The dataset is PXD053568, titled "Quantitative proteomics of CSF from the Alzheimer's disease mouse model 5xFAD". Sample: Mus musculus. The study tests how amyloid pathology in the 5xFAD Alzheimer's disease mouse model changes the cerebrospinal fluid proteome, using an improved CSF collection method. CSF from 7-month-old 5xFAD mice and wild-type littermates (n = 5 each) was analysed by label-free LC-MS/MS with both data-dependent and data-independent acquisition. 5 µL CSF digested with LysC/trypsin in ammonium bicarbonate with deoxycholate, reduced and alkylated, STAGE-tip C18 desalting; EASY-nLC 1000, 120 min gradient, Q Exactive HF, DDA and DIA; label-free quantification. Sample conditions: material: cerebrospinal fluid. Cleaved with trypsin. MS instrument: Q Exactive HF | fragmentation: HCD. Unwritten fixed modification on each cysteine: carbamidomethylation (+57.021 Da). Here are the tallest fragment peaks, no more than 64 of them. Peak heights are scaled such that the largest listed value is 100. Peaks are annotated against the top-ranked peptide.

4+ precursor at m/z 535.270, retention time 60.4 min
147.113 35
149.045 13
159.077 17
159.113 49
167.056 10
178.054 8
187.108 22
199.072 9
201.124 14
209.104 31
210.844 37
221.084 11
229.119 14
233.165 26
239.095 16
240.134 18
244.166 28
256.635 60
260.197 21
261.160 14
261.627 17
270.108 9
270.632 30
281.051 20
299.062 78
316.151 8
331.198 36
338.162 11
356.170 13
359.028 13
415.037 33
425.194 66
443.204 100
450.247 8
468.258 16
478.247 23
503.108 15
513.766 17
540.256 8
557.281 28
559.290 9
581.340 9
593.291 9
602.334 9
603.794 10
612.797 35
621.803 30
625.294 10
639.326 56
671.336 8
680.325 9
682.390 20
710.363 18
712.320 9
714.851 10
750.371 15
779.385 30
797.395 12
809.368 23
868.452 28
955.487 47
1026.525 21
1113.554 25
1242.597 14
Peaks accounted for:
y(1): 147.113
y(2): 244.166
y(3): 331.198
y(4): 468.258
y(5): 581.340
y(6): 682.390
y(8): 868.452
y(9): 955.487
y(9)(2+): 478.247
y(10): 1026.525
y(10)(2+): 513.766
y(11): 1113.554
y(11)(2+): 557.281
y(12): 1242.597
y(12)(2+): 621.803
y(13)(2+): 671.336
y(14)(2+): 714.851
y(15)(2+): 750.371
b(2): 209.104
b(3): 356.170
b(4): 443.204
b(5): 540.256
b(5)(2+): 270.632
b(6): 639.326
b(7): 710.363
b(8): 797.395
y(4)-H2O: 450.247
y(12)-H2O(2+): 612.797
b(3)-H2O: 338.162
b(4)-H2O: 425.194
b(5)-H2O(2+): 261.627
b(8)-H2O: 779.385
int. AS: 159.077
int. SV-CO: 159.113
int. SV: 187.108
int. VE-CO: 201.124
int. VE: 229.119
int. SVE: 316.151
Sequences that fit:
1. HAFSPVASVESASGETLHSPK 0.99
Share of listed intensity explained: 66%
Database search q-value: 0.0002
Protein match: Alpha-2-HS-glycoprotein (Ahsg, P29699)
Organism: Mus musculus
Precursor neutral mass: 2137.051 Da
Stretches of unproven order: H1-A2, G14-E15